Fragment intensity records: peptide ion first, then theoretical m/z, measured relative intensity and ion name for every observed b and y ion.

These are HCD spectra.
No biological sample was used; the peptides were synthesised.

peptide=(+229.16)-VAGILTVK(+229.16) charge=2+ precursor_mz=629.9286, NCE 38
{329.239, 84%} <b(1)>,
{376.276, 100%} <y(1)>,
{400.276, 45%} <b(2)>,
{430.294, 39%} <y(6) 2+>,
{457.297, 57%} <b(3)>,
{475.344, 34%} <y(2)>,
{570.381, 61%} <b(4)>,
{576.392, 49%} <y(3)>,
{683.465, 42%} <b(5)>,
{689.476, 48%} <y(4)>,
{784.513, 31%} <b(6)>,
{802.560, 12%} <y(5)>,
{859.581, 30%} <y(6)>,
{883.581, 17%} <b(7)>,
{930.619, 51%} <y(7)>

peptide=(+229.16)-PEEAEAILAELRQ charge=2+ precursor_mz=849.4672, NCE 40
{147.076, 17%} <y(1)>,
{303.178, 9%} <y(2)>,
{416.262, 86%} <y(3)>,
{456.266, 31%} <b(2)>,
{557.317, 12%} <y(10) 2+>,
{585.308, 29%} <b(3)>,
{616.341, 6%} <y(5)>,
{656.345, 18%} <b(4)>,
{729.425, 17%} <y(6)>,
{776.433, 7%} <b(12) 2+>,
{785.388, 46%} <b(5)>,
{842.509, 8%} <y(7)>,
{856.425, 100%} <b(6)>,
{913.547, 29%} <y(8)>,
{969.509, 48%} <b(7)>,
{1042.589, 8%} <y(9)>,
{1082.593, 18%} <b(8)>,
{1113.626, 28%} <y(10)>,
{1153.630, 10%} <b(9)>,
{1242.669, 16%} <y(11)>,
{1282.673, 8%} <b(10)>,
{1371.711, 7%} <y(12)>

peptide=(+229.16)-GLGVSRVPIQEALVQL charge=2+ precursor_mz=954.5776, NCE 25
{260.160, 12%} <y(2)>,
{359.229, 5%} <y(3)>,
{400.276, 3%} <b(2)>,
{472.313, 1%} <y(4)>,
{556.366, 2%} <b(4)>,
{618.885, 2%} <b(10) 2+>,
{683.406, 8%} <b(11) 2+>,
{718.925, 15%} <b(12) 2+>,
{775.467, 51%} <b(13) 2+>,
{799.499, 2%} <b(6)>,
{825.001, 100%} <b(14) 2+>,
{889.030, 79%} <b(15) 2+>,
{898.567, 10%} <b(7)>,
{1010.588, 2%} <y(9)>,
{1108.704, 2%} <b(9)>,
{1236.763, 1%} <b(10)>,
{1352.790, 1%} <y(12)>,
{1365.805, 1%} <b(11)>,
{1508.880, 1%} <y(14)>,
{1549.926, 4%} <b(13)>,
{1648.995, 6%} <b(14)>

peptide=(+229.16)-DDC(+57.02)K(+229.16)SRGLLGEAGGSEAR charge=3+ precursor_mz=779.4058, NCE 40
{175.119, 100%} <y(1)>,
{246.156, 95%} <y(2)>,
{345.197, 38%} <b(1)>,
{375.199, 4%} <y(3)>,
{460.224, 36%} <b(2)>,
{489.260, 4%} <b(4) 2+>,
{519.252, 3%} <y(5)>,
{576.274, 9%} <y(6)>,
{610.827, 6%} <b(6) 2+>,
{620.255, 4%} <b(3)>,
{647.311, 26%} <y(7)>,
{680.352, 4%} <y(14) 2+>,
{695.879, 4%} <b(8) 2+>,
{780.932, 5%} <b(10) 2+>,
{833.375, 15%} <y(9)>,
{845.453, 11%} <b(11) 2+>,
{880.972, 5%} <b(12) 2+>,
{937.993, 5%} <b(14) 2+>,
{938.997, 14%} <y(16) 2+>,
{946.459, 9%} <y(10)>,
{981.509, 5%} <b(15) 2+>,
{996.510, 7%} <y(17) 2+>,
{1046.031, 7%} <b(16) 2+>,
{1059.543, 8%} <y(11)>,
{1081.549, 16%} <b(17) 2+>,
{1116.564, 16%} <y(12)>

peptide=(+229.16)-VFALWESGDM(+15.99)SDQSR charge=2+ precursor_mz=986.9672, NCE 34
{175.119, 23%} <y(1)>,
{262.151, 8%} <y(2)>,
{329.239, 100%} <b(1)>,
{390.210, 95%} <y(3)>,
{476.307, 56%} <b(2)>,
{505.237, 9%} <y(4)>,
{547.344, 75%} <b(3)>,
{592.269, 8%} <y(5)>,
{660.428, 60%} <b(4)>,
{739.304, 13%} <y(6)>,
{846.508, 14%} <b(5)>,
{911.352, 2%} <y(8)>,
{975.550, 18%} <b(6)>,
{998.384, 5%} <y(9)>,
{1062.582, 5%} <b(7)>,
{1119.604, 1%} <b(8)>,
{1127.427, 4%} <y(10)>,
{1234.631, 10%} <b(9)>,
{1313.506, 4%} <y(11)>,
{1426.590, 1%} <y(12)>

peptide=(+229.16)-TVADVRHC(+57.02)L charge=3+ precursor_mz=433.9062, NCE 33
{132.102, 5%} <y(1)>,
{292.133, 17%} <y(2)>,
{331.218, 14%} <b(1)>,
{342.684, 60%} <y(5) 2+>,
{400.198, 1%} <y(6) 2+>,
{429.191, 5%} <y(3)>,
{430.286, 24%} <b(2)>,
{436.264, 50%} <b(6) 2+>,
{485.250, 1%} <y(8) 2+>,
{501.323, 10%} <b(3)>,
{504.793, 40%} <b(7) 2+>,
{584.808, 8%} <b(8) 2+>,
{585.293, 12%} <y(4)>,
{616.350, 100%} <b(4)>,
{684.361, 7%} <y(5)>,
{715.419, 3%} <b(5)>,
{799.388, 5%} <y(6)>,
{870.425, 2%} <y(7)>,
{871.520, 3%} <b(6)>

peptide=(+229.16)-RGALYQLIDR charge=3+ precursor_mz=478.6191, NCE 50
{175.119, 100%} <y(1)>,
{193.639, 16%} <b(1) 2+>,
{222.150, 16%} <b(2) 2+>,
{257.669, 13%} <b(3) 2+>,
{290.146, 14%} <y(2)>,
{314.211, 11%} <b(4) 2+>,
{386.271, 7%} <b(1)>,
{395.742, 9%} <b(5) 2+>,
{403.230, 13%} <y(3)>,
{443.293, 7%} <b(2)>,
{459.772, 7%} <b(6) 2+>,
{514.330, 13%} <b(3)>,
{516.314, 14%} <y(4)>,
{627.414, 10%} <b(4)>,
{644.373, 4%} <y(5)>,
{790.477, 8%} <b(5)>,
{918.536, 3%} <b(6)>

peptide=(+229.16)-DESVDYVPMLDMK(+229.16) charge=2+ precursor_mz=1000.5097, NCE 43
{345.197, 29%} <b(1)>,
{376.276, 21%} <y(1)>,
{474.240, 24%} <b(2)>,
{507.316, 42%} <y(2)>,
{561.272, 27%} <b(3)>,
{622.343, 9%} <y(3)>,
{660.340, 10%} <b(4)>,
{735.427, 6%} <y(4)>,
{775.367, 100%} <b(5)>,
{866.468, 2%} <y(5)>,
{938.430, 24%} <b(6)>,
{963.520, 18%} <y(6)>,
{1037.499, 7%} <b(7)>,
{1062.589, 2%} <y(7)>,
{1225.652, 1%} <y(8)>

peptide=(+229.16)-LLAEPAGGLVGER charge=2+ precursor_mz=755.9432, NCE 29
{175.119, 27%} <y(1)>,
{343.254, 58%} <b(1)>,
{361.183, 4%} <y(3)>,
{456.338, 41%} <b(2)>,
{460.251, 2%} <y(4)>,
{527.375, 33%} <b(3)>,
{630.357, 2%} <y(6)>,
{656.418, 87%} <b(4)>,
{687.378, 5%} <y(7)>,
{753.471, 1%} <b(5)>,
{758.416, 3%} <y(8)>,
{824.508, 6%} <b(6)>,
{855.468, 100%} <y(9)>,
{881.529, 2%} <b(7)>,
{938.551, 10%} <b(8)>,
{984.511, 26%} <y(10)>,
{1051.635, 14%} <b(9)>,
{1055.548, 42%} <y(11)>,
{1150.703, 15%} <b(10)>,
{1168.632, 56%} <y(12)>,
{1207.725, 2%} <b(11)>,
{1336.767, 14%} <b(12)>

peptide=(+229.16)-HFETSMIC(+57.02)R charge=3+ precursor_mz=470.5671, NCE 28
{175.119, 14%} <y(1)>,
{184.118, 5%} <b(1) 2+>,
{224.620, 3%} <y(3) 2+>,
{257.652, 25%} <b(2) 2+>,
{290.141, 5%} <y(4) 2+>,
{322.174, 84%} <b(3) 2+>,
{333.657, 2%} <y(5) 2+>,
{335.150, 28%} <y(2)>,
{367.229, 100%} <b(1)>,
{372.698, 26%} <b(4) 2+>,
{416.214, 11%} <b(5) 2+>,
{448.234, 60%} <y(3)>,
{514.298, 32%} <b(2)>,
{579.274, 45%} <y(4)>,
{643.340, 34%} <b(3)>,
{666.306, 71%} <y(5)>,
{744.388, 7%} <b(4)>,
{767.354, 60%} <y(6)>,
{831.420, 8%} <b(5)>,
{896.396, 9%} <y(7)>

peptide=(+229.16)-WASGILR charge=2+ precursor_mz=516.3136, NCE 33
{175.119, 100%} <y(1)>,
{288.203, 4%} <y(2)>,
{416.250, 25%} <b(1)>,
{458.309, 5%} <y(4)>,
{487.287, 12%} <b(2)>,
{545.341, 11%} <y(5)>,
{574.319, 9%} <b(3)>,
{616.378, 36%} <y(6)>,
{631.340, 50%} <b(4)>,
{744.424, 86%} <b(5)>,
{857.508, 36%} <b(6)>

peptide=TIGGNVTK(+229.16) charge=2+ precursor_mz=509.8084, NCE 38
{215.139, 16%} <b(2)>,
{272.160, 3%} <b(3)>,
{329.182, 1%} <b(4)>,
{376.276, 35%} <y(1)>,
{443.225, 1%} <b(5)>,
{477.323, 100%} <y(2)>,
{542.293, 1%} <b(6)>,
{576.392, 23%} <y(3)>,
{690.435, 9%} <y(4)>,
{747.456, 10%} <y(5)>,
{804.478, 74%} <y(6)>

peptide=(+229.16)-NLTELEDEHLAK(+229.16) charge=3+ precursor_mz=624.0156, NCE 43
{224.160, 1%} <y(2) 2+>,
{344.213, 29%} <b(1)>,
{349.232, 8%} <y(4) 2+>,
{376.276, 39%} <y(1)>,
{447.313, 100%} <y(2)>,
{457.297, 23%} <b(2)>,
{558.345, 18%} <b(3)>,
{560.397, 55%} <y(3)>,
{655.825, 3%} <b(9) 2+>,
{687.387, 48%} <b(4)>,
{697.456, 6%} <y(4)>,
{800.472, 14%} <b(5)>,
{826.498, 1%} <y(5)>,
{929.514, 7%} <b(6)>,
{941.525, 1%} <y(6)>,
{1044.541, 24%} <b(7)>,
{1070.568, 1%} <y(7)>,
{1173.584, 11%} <b(8)>